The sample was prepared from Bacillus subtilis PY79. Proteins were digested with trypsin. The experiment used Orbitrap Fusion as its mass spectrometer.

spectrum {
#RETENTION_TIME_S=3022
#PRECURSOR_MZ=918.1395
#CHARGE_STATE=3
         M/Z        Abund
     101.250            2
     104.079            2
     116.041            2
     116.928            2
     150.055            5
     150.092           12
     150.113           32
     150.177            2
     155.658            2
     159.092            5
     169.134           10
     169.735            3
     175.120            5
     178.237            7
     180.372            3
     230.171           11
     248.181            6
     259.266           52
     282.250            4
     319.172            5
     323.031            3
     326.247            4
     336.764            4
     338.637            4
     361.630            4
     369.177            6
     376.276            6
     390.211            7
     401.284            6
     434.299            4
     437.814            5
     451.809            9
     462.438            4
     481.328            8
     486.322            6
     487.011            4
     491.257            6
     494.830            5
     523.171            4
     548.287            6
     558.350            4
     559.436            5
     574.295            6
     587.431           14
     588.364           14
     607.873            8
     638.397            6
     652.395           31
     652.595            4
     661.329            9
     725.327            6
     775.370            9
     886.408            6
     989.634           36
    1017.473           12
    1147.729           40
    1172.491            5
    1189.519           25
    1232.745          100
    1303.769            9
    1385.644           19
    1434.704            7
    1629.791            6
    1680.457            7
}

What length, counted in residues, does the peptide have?
Length: 22 residues.

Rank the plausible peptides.
1. [+229.1629]-K[+229.1629]LTTSWGAPVGDNQNSM[+15.9949]TAGSR | very high, 98%

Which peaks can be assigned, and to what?
175.12 is y1; 319.17 is y3; 390.21 is y4; 491.26 is y5; 725.33 is y7; 587.43 is b1; 401.28 is b3²⁺; 451.81 is b4²⁺; 989.63 is b5; 588.36 is b6²⁺; 1232.75 is b7; 1303.77 is b8; 652.40 is b8²⁺; 574.30 is y6-CH4SO; 661.33 is y7-CH4SO; 775.37 is y8-CH4SO; 1017.47 is y10-CH4SO; 1189.52 is y12-CH4SO; 1385.64 is y14-CH4SO; 486.32 is b5-H2O²⁺; 607.87 is b7-H2O²⁺; 559.44 is a1; 369.18 is int PVGD; 159.09 is immonium W; 230.17 is intact tag

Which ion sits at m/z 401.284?
The peak at m/z 401.284 is the ion b3²⁺, which here means the first 3 residues (KLT), charge 2+.

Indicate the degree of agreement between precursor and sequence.
The calculated value is m/z 918.1411, and the resulting error is -1.8 ppm.

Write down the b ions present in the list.
b1, b3, b4, b5, b6, b7 and b8.